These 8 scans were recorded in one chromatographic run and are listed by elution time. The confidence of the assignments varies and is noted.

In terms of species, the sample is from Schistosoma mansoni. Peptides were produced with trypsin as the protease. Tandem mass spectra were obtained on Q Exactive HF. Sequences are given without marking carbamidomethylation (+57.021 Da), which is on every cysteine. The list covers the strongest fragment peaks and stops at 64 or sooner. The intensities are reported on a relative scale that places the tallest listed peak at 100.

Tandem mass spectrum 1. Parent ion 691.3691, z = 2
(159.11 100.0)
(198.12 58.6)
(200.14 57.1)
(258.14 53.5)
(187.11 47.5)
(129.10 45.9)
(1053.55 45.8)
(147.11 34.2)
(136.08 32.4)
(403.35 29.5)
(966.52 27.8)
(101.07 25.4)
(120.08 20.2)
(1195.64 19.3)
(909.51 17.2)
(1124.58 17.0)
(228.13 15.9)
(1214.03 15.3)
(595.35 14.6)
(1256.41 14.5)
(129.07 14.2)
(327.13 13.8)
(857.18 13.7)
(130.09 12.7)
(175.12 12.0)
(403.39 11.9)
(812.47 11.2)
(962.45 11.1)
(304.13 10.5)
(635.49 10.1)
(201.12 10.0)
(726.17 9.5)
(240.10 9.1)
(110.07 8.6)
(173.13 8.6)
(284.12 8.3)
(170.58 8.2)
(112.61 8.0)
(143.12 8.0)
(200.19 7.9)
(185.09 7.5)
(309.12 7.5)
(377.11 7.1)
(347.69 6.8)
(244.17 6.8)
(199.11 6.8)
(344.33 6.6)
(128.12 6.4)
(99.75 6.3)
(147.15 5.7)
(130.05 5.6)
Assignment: SVAASGTNVTAYLK
Est. probability: 99%
Precursor error: -0.9 ppm
Share of listed intensity explained: 50%
Backbone bonds with an ion: 7 of 13
Source protein: t-SNARE coiled-coil homology domain-containing protein (A0A5K4F088)
Measured neutral mass: 1380.724 Da
Matched peaks:
(159.11 100.0) <a2+>
(198.12 58.6) <?>
(200.14 57.1) <?>
(258.14 53.5) <b3+>
(187.11 47.5) <b2+>
(129.10 45.9) <y1-H2O+>
(1053.55 45.8) <y10+>
(147.11 34.2) <y1+>
(136.08 32.4) <immonium Y>
(403.35 29.5) <?>
(966.52 27.8) <y9+>
(101.07 25.4) <?>
(120.08 20.2) <?>
(1195.64 19.3) <y12+>
(909.51 17.2) <y8+>
(1124.58 17.0) <y11+>
(228.13 15.9) <?>
(1214.03 15.3) <?>
(595.35 14.6) <y5+>
(1256.41 14.5) <?>
(129.07 14.2) <?>
(327.13 13.8) <?>
(857.18 13.7) <?>
(130.09 12.7) <y1-NH3+>
(175.12 12.0) <?>
(403.39 11.9) <?>
(812.47 11.2) <?>
(962.45 11.1) <?>
(304.13 10.5) <?>
(635.49 10.1) <?>
(201.12 10.0) <internal VT>
(726.17 9.5) <?>
(240.10 9.1) <?>
(110.07 8.6) <?>
(173.13 8.6) <internal VT-CO>
(284.12 8.3) <?>
(170.58 8.2) <?>
(112.61 8.0) <?>
(143.12 8.0) <?>
(200.19 7.9) <?>
(185.09 7.5) <?>
(309.12 7.5) <?>
(377.11 7.1) <?>
(347.69 6.8) <?>
(244.17 6.8) <?>
(199.11 6.8) <?>
(344.33 6.6) <?>
(128.12 6.4) <?>
(99.75 6.3) <?>
(147.15 5.7) <?>
(130.05 5.6) <?>

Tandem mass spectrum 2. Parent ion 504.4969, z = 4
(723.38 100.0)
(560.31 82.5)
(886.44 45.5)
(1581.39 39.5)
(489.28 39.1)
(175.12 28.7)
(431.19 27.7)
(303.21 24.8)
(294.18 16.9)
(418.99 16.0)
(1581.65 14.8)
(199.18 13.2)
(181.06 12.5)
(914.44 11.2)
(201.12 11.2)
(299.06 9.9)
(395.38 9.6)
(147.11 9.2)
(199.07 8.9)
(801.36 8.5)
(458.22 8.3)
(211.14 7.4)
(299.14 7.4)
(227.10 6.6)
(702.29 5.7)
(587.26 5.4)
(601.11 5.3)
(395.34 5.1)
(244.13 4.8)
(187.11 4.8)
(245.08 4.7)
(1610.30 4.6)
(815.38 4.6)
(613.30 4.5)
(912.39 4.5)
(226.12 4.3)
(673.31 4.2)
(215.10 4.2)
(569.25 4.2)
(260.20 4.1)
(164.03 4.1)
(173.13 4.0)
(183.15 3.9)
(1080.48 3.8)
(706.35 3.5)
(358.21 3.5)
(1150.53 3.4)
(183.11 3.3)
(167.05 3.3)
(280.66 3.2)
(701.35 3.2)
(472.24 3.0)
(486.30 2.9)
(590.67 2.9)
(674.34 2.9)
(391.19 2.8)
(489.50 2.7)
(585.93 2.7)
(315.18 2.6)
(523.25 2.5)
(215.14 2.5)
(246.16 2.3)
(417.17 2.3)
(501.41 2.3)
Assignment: SQVDKDVEDLYYAGEKR
Est. probability: 90%
Precursor error: -2.9 ppm
Share of listed intensity explained: 53%
Backbone bonds with an ion: 7 of 16
Measured neutral mass: 2013.958 Da
Matched peaks:
(723.38 100.0) <y6+>
(560.31 82.5) <y5+>
(886.44 45.5) <y7+>
(1581.39 39.5) <?>
(489.28 39.1) <y4+>
(175.12 28.7) <y1+>
(431.19 27.7) <?>
(303.21 24.8) <y2+>
(294.18 16.9) <?>
(418.99 16.0) <?>
(1581.65 14.8) <?>
(199.18 13.2) <?>
(181.06 12.5) <?>
(914.44 11.2) <?>
(201.12 11.2) <?>
(299.06 9.9) <?>
(395.38 9.6) <?>
(147.11 9.2) <?>
(199.07 8.9) <b2-NH3+>
(801.36 8.5) <?>
(458.22 8.3) <internal VDKD>
(211.14 7.4) <?>
(299.14 7.4) <?>
(227.10 6.6) <?>
(702.29 5.7) <?>
(587.26 5.4) <?>
(601.11 5.3) <?>
(395.34 5.1) <?>
(244.13 4.8) <internal DK>
(187.11 4.8) <internal VD-CO>
(245.08 4.7) <internal ED>
(1610.30 4.6) <?>
(815.38 4.6) <?>
(613.30 4.5) <y10-H2O++>
(912.39 4.5) <?>
(226.12 4.3) <?>
(673.31 4.2) <b6+>
(215.10 4.2) <internal VD>
(569.25 4.2) <?>
(260.20 4.1) <?>
(164.03 4.1) <?>
(173.13 4.0) <?>
(183.15 3.9) <?>
(1080.48 3.8) <?>
(706.35 3.5) <y6-NH3+>
(358.21 3.5) <?>
(1150.53 3.4) <?>
(183.11 3.3) <?>
(167.05 3.3) <?>
(280.66 3.2) <y5++>
(701.35 3.2) <?>
(472.24 3.0) <internal KDVE>
(486.30 2.9) <?>
(590.67 2.9) <?>
(674.34 2.9) <?>
(391.19 2.8) <?>
(489.50 2.7) <?>
(585.93 2.7) <?>
(315.18 2.6) <?>
(523.25 2.5) <?>
(215.14 2.5) <?>
(246.16 2.3) <?>
(417.17 2.3) <?>
(501.41 2.3) <?>

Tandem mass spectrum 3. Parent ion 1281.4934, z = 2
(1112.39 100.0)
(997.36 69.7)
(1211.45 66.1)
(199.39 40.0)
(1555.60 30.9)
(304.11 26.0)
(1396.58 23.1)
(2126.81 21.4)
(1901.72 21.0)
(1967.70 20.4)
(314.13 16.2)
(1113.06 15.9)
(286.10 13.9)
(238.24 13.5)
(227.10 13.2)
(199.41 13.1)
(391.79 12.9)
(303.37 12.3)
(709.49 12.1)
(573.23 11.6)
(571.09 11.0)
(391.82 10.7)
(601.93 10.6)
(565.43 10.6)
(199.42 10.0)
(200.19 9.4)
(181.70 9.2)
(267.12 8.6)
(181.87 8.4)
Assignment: STDMPESMQCIAVDCCAAACER
Est. probability: 90%
Precursor error: -2.4 ppm
Share of listed intensity explained: 57%
Backbone bonds with an ion: 6 of 21
Source protein: Dynein light chain (A0A5K4FAR3)
Measured neutral mass: 2560.972 Da
Matched peaks:
(1112.39 100.0) <y9+>
(997.36 69.7) <y8+>
(1211.45 66.1) <y10+>
(199.39 40.0) <?>
(1555.60 30.9) <y13+>
(304.11 26.0) <b3+>
(1396.58 23.1) <?>
(2126.81 21.4) <?>
(1901.72 21.0) <y16+>
(1967.70 20.4) <?>
(314.13 16.2) <internal PES>
(1113.06 15.9) <?>
(286.10 13.9) <b3-H2O+>
(238.24 13.5) <?>
(227.10 13.2) <internal PE>
(199.41 13.1) <?>
(391.79 12.9) <?>
(303.37 12.3) <?>
(709.49 12.1) <?>
(573.23 11.6) <internal PESMQ>
(571.09 11.0) <?>
(391.82 10.7) <?>
(601.93 10.6) <?>
(565.43 10.6) <?>
(199.42 10.0) <?>
(200.19 9.4) <?>
(181.70 9.2) <?>
(267.12 8.6) <?>
(181.87 8.4) <?>

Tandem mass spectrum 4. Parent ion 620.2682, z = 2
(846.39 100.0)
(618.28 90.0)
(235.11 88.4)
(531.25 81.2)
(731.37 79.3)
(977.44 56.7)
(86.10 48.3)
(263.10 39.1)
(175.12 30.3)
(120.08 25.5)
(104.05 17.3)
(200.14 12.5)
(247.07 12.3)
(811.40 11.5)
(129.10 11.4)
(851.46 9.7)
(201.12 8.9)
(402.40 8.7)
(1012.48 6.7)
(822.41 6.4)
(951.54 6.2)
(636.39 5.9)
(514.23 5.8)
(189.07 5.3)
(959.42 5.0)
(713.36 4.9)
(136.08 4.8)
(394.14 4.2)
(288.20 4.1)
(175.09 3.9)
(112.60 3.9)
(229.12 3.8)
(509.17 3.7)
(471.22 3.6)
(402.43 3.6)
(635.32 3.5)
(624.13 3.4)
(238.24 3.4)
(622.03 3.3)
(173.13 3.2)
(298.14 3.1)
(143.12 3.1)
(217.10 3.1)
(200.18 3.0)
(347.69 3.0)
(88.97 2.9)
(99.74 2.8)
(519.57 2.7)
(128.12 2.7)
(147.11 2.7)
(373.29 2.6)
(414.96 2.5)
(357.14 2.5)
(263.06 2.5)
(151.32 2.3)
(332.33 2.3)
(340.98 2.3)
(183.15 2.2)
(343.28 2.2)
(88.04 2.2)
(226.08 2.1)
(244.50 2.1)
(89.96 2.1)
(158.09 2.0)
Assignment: DFMDLSPSGDR
Est. probability: 99%
Precursor error: -1.5 ppm
Share of listed intensity explained: 80%
Backbone bonds with an ion: 6 of 10
Measured neutral mass: 1238.522 Da
Matched peaks:
(846.39 100.0) <y8+>
(618.28 90.0) <y6+>
(235.11 88.4) <a2+>
(531.25 81.2) <y5+>
(731.37 79.3) <y7+>
(977.44 56.7) <y9+>
(86.10 48.3) <immonium L/I>
(263.10 39.1) <b2+>
(175.12 30.3) <y1+>
(120.08 25.5) <immonium F>
(104.05 17.3) <immonium M>
(200.14 12.5) <?>
(247.07 12.3) <internal MD>
(811.40 11.5) <?>
(129.10 11.4) <?>
(851.46 9.7) <?>
(201.12 8.9) <internal LS>
(402.40 8.7) <?>
(1012.48 6.7) <?>
(822.41 6.4) <?>
(951.54 6.2) <?>
(636.39 5.9) <?>
(514.23 5.8) <y5-NH3+>
(189.07 5.3) <?>
(959.42 5.0) <y9-H2O+>
(713.36 4.9) <y7-H2O+>
(136.08 4.8) <?>
(394.14 4.2) <b3+>
(288.20 4.1) <?>
(175.09 3.9) <?>
(112.60 3.9) <?>
(229.12 3.8) <internal DL>
(509.17 3.7) <b4+>
(471.22 3.6) <?>
(402.43 3.6) <?>
(635.32 3.5) <?>
(624.13 3.4) <?>
(238.24 3.4) <?>
(622.03 3.3) <?>
(173.13 3.2) <internal LS-CO>
(298.14 3.1) <?>
(143.12 3.1) <?>
(217.10 3.1) <?>
(200.18 3.0) <?>
(347.69 3.0) <?>
(88.97 2.9) <?>
(99.74 2.8) <?>
(519.57 2.7) <?>
(128.12 2.7) <?>
(147.11 2.7) <?>
(373.29 2.6) <?>
(414.96 2.5) <?>
(357.14 2.5) <internal PSGD>
(263.06 2.5) <?>
(151.32 2.3) <?>
(332.33 2.3) <?>
(340.98 2.3) <?>
(183.15 2.2) <?>
(343.28 2.2) <?>
(88.04 2.2) <a1+>
(226.08 2.1) <?>
(244.50 2.1) <?>
(89.96 2.1) <?>
(158.09 2.0) <y1-NH3+>

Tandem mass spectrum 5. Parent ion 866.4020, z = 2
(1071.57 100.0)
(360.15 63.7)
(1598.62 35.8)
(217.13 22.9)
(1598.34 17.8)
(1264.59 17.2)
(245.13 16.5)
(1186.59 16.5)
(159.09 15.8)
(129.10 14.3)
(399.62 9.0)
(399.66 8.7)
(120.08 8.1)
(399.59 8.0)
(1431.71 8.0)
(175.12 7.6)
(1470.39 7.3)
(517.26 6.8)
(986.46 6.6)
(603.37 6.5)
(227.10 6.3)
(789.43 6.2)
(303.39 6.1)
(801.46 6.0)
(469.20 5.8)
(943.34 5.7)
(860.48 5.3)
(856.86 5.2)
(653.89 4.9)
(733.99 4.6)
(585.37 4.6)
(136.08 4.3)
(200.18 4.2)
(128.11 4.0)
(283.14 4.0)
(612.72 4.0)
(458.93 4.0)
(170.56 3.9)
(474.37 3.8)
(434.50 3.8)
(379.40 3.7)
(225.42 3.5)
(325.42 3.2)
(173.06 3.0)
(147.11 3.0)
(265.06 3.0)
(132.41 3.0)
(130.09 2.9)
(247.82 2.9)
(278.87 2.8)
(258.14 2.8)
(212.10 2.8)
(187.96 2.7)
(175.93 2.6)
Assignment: DGEPFDPNAADTLIEK
Est. probability: 90%
Precursor error: -6.0 ppm
Share of listed intensity explained: 45%
Backbone bonds with an ion: 7 of 15
Source protein: Expressed conserved protein (G4LX32)
Measured neutral mass: 1730.789 Da
Matched peaks:
(1071.57 100.0) <y10+>
(360.15 63.7) <internal PFD>
(1598.62 35.8) <?>
(217.13 22.9) <?>
(1598.34 17.8) <?>
(1264.59 17.2) <?>
(245.13 16.5) <?>
(1186.59 16.5) <y11+>
(159.09 15.8) <?>
(129.10 14.3) <y1-H2O+>
(399.62 9.0) <?>
(399.66 8.7) <?>
(120.08 8.1) <immonium F>
(399.59 8.0) <?>
(1431.71 8.0) <?>
(175.12 7.6) <?>
(1470.39 7.3) <?>
(517.26 6.8) <?>
(986.46 6.6) <?>
(603.37 6.5) <y5+>
(227.10 6.3) <?>
(789.43 6.2) <y7+>
(303.39 6.1) <?>
(801.46 6.0) <?>
(469.20 5.8) <internal PNAAD>
(943.34 5.7) <?>
(860.48 5.3) <y8+>
(856.86 5.2) <?>
(653.89 4.9) <?>
(733.99 4.6) <?>
(585.37 4.6) <?>
(136.08 4.3) <?>
(200.18 4.2) <?>
(128.11 4.0) <?>
(283.14 4.0) <internal PNA>
(612.72 4.0) <?>
(458.93 4.0) <?>
(170.56 3.9) <?>
(474.37 3.8) <?>
(434.50 3.8) <?>
(379.40 3.7) <?>
(225.42 3.5) <?>
(325.42 3.2) <?>
(173.06 3.0) <b2+>
(147.11 3.0) <y1+>
(265.06 3.0) <?>
(132.41 3.0) <?>
(130.09 2.9) <y1-NH3+>
(247.82 2.9) <?>
(278.87 2.8) <?>
(258.14 2.8) <y2-H2O+>
(212.10 2.8) <?>
(187.96 2.7) <?>
(175.93 2.6) <?>

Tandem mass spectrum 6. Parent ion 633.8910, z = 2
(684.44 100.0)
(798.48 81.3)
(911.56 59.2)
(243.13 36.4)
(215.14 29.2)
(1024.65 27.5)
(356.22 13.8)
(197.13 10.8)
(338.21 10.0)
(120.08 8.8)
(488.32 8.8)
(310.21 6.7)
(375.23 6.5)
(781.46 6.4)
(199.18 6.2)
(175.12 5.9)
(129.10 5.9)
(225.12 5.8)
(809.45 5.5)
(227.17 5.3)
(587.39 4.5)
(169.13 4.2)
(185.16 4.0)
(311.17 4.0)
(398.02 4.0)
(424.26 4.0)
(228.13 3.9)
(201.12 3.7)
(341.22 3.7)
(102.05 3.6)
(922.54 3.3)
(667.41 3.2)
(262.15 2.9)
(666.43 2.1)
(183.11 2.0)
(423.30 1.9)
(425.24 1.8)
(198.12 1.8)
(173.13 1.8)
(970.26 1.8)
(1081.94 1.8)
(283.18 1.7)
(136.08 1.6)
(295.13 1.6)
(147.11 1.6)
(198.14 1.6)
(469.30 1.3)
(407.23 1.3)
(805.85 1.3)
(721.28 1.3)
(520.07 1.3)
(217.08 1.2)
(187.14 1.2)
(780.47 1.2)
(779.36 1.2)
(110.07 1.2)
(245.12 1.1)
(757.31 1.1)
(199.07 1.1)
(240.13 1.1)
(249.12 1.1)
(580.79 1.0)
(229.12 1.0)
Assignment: ELLLNPVIISR
Est. probability: 99%
Precursor error: -2.6 ppm
Share of listed intensity explained: 88%
Backbone bonds with an ion: 9 of 10
Source protein: Actin-related protein 2/3 complex subunit 4 (A0A5K4FDI4)
Measured neutral mass: 1265.767 Da
Matched peaks:
(684.44 100.0) <y6+>
(798.48 81.3) <y7+>
(911.56 59.2) <y8+>
(243.13 36.4) <b2+>
(215.14 29.2) <a2+>
(1024.65 27.5) <y9+>
(356.22 13.8) <b3+>
(197.13 10.8) <internal PV>
(338.21 10.0) <b3-H2O+>
(120.08 8.8) <?>
(488.32 8.8) <y4+>
(310.21 6.7) <internal PVI>
(375.23 6.5) <y3+>
(781.46 6.4) <y7-NH3+>
(199.18 6.2) <internal LL-CO>
(175.12 5.9) <y1+>
(129.10 5.9) <?>
(225.12 5.8) <b2-H2O+>
(809.45 5.5) <?>
(227.17 5.3) <internal LL>
(587.39 4.5) <y5+>
(169.13 4.2) <internal PV-CO>
(185.16 4.0) <?>
(311.17 4.0) <internal NPV>
(398.02 4.0) <?>
(424.26 4.0) <internal LNPV>
(228.13 3.9) <internal LN>
(201.12 3.7) <internal IS>
(341.22 3.7) <internal LLN>
(102.05 3.6) <a1+>
(922.54 3.3) <?>
(667.41 3.2) <y6-NH3+>
(262.15 2.9) <y2+>
(666.43 2.1) <y6-H2O+>
(183.11 2.0) <internal IS-H2O>
(423.30 1.9) <internal PVII>
(425.24 1.8) <?>
(198.12 1.8) <?>
(173.13 1.8) <internal IS-CO>
(970.26 1.8) <?>
(1081.94 1.8) <?>
(283.18 1.7) <?>
(136.08 1.6) <?>
(295.13 1.6) <?>
(147.11 1.6) <?>
(198.14 1.6) <?>
(469.30 1.3) <b4+>
(407.23 1.3) <?>
(805.85 1.3) <?>
(721.28 1.3) <?>
(520.07 1.3) <?>
(217.08 1.2) <?>
(187.14 1.2) <?>
(780.47 1.2) <y7-H2O+>
(779.36 1.2) <?>
(110.07 1.2) <?>
(245.12 1.1) <y2-NH3+>
(757.31 1.1) <?>
(199.07 1.1) <?>
(240.13 1.1) <?>
(249.12 1.1) <?>
(580.79 1.0) <?>
(229.12 1.0) <?>

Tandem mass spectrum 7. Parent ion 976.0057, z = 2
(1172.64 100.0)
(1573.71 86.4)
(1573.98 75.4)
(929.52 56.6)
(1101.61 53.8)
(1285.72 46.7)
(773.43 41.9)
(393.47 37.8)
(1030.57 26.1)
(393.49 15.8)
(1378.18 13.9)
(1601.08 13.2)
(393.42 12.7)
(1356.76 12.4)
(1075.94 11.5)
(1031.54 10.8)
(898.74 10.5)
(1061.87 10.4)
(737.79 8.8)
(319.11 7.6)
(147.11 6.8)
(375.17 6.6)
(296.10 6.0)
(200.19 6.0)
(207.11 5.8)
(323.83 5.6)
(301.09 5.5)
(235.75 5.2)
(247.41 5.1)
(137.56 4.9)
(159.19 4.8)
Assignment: YAICSAIAATGVPSLVMAR
Est. probability: 90%
Precursor error: -5.0 ppm
Share of listed intensity explained: 50%
Backbone bonds with an ion: 7 of 18
Measured neutral mass: 1949.997 Da
Matched peaks:
(1172.64 100.0) <y12+>
(1573.71 86.4) <?>
(1573.98 75.4) <?>
(929.52 56.6) <y9+>
(1101.61 53.8) <y11+>
(1285.72 46.7) <y13+>
(773.43 41.9) <y7+>
(393.47 37.8) <?>
(1030.57 26.1) <y10+>
(393.49 15.8) <?>
(1378.18 13.9) <?>
(1601.08 13.2) <?>
(393.42 12.7) <?>
(1356.76 12.4) <y14+>
(1075.94 11.5) <?>
(1031.54 10.8) <?>
(898.74 10.5) <?>
(1061.87 10.4) <?>
(737.79 8.8) <?>
(319.11 7.6) <internal CSA>
(147.11 6.8) <?>
(375.17 6.6) <?>
(296.10 6.0) <?>
(200.19 6.0) <?>
(207.11 5.8) <a2+>
(323.83 5.6) <?>
(301.09 5.5) <internal CSA-H2O>
(235.75 5.2) <?>
(247.41 5.1) <?>
(137.56 4.9) <?>
(159.19 4.8) <?>

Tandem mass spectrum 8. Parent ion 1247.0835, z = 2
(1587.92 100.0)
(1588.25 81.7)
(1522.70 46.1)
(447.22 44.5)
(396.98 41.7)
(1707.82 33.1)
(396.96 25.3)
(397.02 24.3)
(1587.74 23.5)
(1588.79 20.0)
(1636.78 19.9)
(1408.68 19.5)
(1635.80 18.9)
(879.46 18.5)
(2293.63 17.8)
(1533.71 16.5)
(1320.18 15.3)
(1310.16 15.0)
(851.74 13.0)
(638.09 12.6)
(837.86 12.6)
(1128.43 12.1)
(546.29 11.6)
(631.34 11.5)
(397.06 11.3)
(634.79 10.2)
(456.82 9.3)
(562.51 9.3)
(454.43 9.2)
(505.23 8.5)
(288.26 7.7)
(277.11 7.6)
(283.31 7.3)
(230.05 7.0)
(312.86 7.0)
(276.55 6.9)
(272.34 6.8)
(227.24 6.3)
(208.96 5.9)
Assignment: DSDNIEIAIDGLDNEGYLVGNEK
Est. probability: 60%
Measured neutral mass: 2492.152 Da
Matched peaks:
(1587.92 100.0) <?>
(1588.25 81.7) <?>
(1522.70 46.1) <y14+>
(447.22 44.5) <y4+>
(396.98 41.7) <?>
(1707.82 33.1) <?>
(396.96 25.3) <?>
(397.02 24.3) <?>
(1587.74 23.5) <?>
(1588.79 20.0) <?>
(1636.78 19.9) <?>
(1408.68 19.5) <?>
(1635.80 18.9) <y15+>
(879.46 18.5) <y8+>
(2293.63 17.8) <?>
(1533.71 16.5) <?>
(1320.18 15.3) <?>
(1310.16 15.0) <?>
(851.74 13.0) <?>
(638.09 12.6) <?>
(837.86 12.6) <?>
(1128.43 12.1) <?>
(546.29 11.6) <y5+>
(631.34 11.5) <?>
(397.06 11.3) <?>
(634.79 10.2) <?>
(456.82 9.3) <?>
(562.51 9.3) <?>
(454.43 9.2) <?>
(505.23 8.5) <?>
(288.26 7.7) <?>
(277.11 7.6) <?>
(283.31 7.3) <?>
(230.05 7.0) <?>
(312.86 7.0) <?>
(276.55 6.9) <?>
(272.34 6.8) <?>
(227.24 6.3) <?>
(208.96 5.9) <?>